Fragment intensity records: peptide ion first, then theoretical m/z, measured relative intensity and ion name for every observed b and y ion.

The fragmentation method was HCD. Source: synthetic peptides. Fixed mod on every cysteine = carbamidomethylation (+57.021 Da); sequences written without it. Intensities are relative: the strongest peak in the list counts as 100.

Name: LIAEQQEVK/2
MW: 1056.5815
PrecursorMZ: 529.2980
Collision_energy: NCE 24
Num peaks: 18
147.113 7 y(1)
227.175 52 b(2)
246.181 4 y(2)
298.213 7 b(3)
375.224 2 y(3)
380.695 1 y(6)++
416.214 10 y(7)++
427.255 3 b(4)
472.756 8 y(8)++
503.282 3 y(4)
555.314 1 b(5)
631.341 7 y(5)
683.372 1 b(6)
760.384 11 y(6)
812.415 2 b(7)
831.421 100 y(7)
911.483 2 b(8)
944.505 4 y(8)

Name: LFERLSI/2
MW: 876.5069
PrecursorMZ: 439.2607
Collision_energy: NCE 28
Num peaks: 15
132.102 7 y(1)
219.134 7 y(2)
261.160 6 b(2)
273.655 1 b(4)++
330.197 1 b(5)++
332.218 1 y(3)
373.713 1 b(6)++
382.719 2 y(6)++
390.202 1 b(3)
488.319 13 y(4)
546.303 9 b(4)
617.362 100 y(5)
659.388 3 b(5)
746.420 10 b(6)
764.430 93 y(6)

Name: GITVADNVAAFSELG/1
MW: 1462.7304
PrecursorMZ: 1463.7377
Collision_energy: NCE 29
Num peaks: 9
272.160 16 b(3)
371.229 13 b(4)
442.266 13 b(5)
671.336 23 b(7)
770.404 100 b(8)
841.441 50 b(9)
912.479 48 b(10)
1059.547 36 b(11)
1275.622 19 b(13)

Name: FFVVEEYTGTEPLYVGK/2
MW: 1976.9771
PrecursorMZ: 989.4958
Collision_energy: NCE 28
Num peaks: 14
147.113 10 y(1)
204.134 38 y(2)
295.144 100 b(2)
303.203 27 y(3)
394.213 83 b(3)
466.266 20 y(4)
493.281 12 b(4)
676.403 57 y(6)
906.493 12 y(8)
963.515 49 y(9)
1064.562 52 y(10)
1227.626 37 y(11)
1356.668 26 y(12)
1584.779 23 y(14)

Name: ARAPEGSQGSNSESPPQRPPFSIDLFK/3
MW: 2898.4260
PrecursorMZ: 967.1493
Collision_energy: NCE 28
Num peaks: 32
147.113 78 y(1)
228.146 11 b(2)
294.181 87 y(2)
299.183 15 b(3)
407.265 47 y(3)
522.292 21 y(4)
525.278 22 b(5)
528.247 6 b(11)++
571.763 8 b(12)++
582.299 5 b(6)
669.331 12 b(7)
679.800 10 b(14)++
771.427 30 y(13)++
797.390 19 b(8)
814.943 19 y(14)++
854.411 7 b(9)
918.933 31 b(18)++
941.444 12 b(10)
1055.486 8 b(11)
1063.582 21 y(9)
1089.520 10 b(21)++
1133.036 7 b(22)++
1188.085 5 y(22)++
1189.578 15 b(23)++
1247.091 100 b(24)++
1271.561 26 b(13)
1303.633 25 b(25)++
1336.651 7 y(25)++
1358.593 32 b(14)
1377.167 14 b(26)++
1444.795 4 y(12)
1541.848 10 y(13)

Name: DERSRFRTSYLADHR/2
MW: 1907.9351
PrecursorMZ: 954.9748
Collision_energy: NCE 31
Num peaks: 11
175.119 12 y(1)
312.178 100 y(2)
401.178 2 b(3)
427.205 2 y(3)
754.889 2 y(12)++
791.379 4 b(6)
799.390 7 b(13)++
832.940 3 y(13)++
867.919 9 b(14)++
897.461 17 y(14)++
1597.772 5 b(13)

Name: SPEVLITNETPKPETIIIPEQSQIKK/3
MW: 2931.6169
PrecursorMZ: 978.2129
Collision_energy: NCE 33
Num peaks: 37
147.113 4 y(1)
185.092 25 b(2)
275.208 11 y(2)
314.135 74 b(3)
388.292 4 y(3)
413.203 45 b(4)
479.272 8 y(8)++
516.350 3 y(4)
526.287 40 b(5)
603.382 9 y(5)
639.371 11 b(6)
655.354 5 b(12)++
731.441 7 y(6)
740.419 3 b(7)
812.469 8 y(14)++
854.462 2 b(8)
860.484 4 y(7)
876.517 2 y(15)++
925.043 6 y(16)++
957.536 100 y(8)
975.567 3 y(17)++
983.504 3 b(9)
1040.088 2 y(18)++
1070.620 20 y(9)
1084.552 4 b(10)
1097.110 2 y(19)++
1147.634 13 y(20)++
1183.704 15 y(10)
1204.176 8 y(21)++
1260.718 11 y(22)++
1296.789 4 y(11)
1309.700 2 b(12)
1310.252 3 y(23)++
1374.773 1 y(24)++
1397.836 3 y(12)
1526.879 2 y(13)
1623.932 17 y(14)

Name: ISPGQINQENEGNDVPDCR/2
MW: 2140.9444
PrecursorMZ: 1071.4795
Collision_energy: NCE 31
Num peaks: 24
175.119 4 y(1)
201.123 1 b(2)
335.150 53 y(2)
355.198 1 b(4)
450.177 5 y(3)
483.256 6 b(5)
547.229 100 y(4)
596.340 4 b(6)
646.298 27 y(5)
710.383 1 b(7)
761.325 6 y(6)
875.368 4 y(7)
932.389 18 y(8)
967.484 1 b(9)
971.421 99 y(17)++
1014.937 7 y(18)++
1061.432 7 y(9)
1175.475 13 y(10)
1210.570 1 b(11)
1304.517 9 y(11)
1432.576 4 y(12)
1496.661 1 b(14)
1546.619 11 y(13)
1659.703 3 y(14)

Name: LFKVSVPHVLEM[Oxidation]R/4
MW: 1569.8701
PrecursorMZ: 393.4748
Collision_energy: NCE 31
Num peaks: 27
175.119 10 y(1)
261.160 4 b(2)
282.644 1 y(4)++
303.517 1 b(8)+++
322.154 13 y(2)
374.234 2 b(10)+++
389.255 1 b(3)
400.708 31 y(6)++
437.580 6 y(11)+++
449.234 100 y(7)++
451.197 13 y(3)
454.771 5 b(8)++
486.603 3 y(12)+++
488.323 2 b(4)
498.768 5 y(8)++
504.305 1 b(9)++
542.284 9 y(9)++
564.281 35 y(4)
575.355 6 b(5)
591.819 23 y(10)++
655.866 4 y(11)++
663.349 33 y(5)
674.424 3 b(6)
771.476 2 b(7)
800.408 8 y(6)
897.461 21 y(7)
1083.562 1 y(9)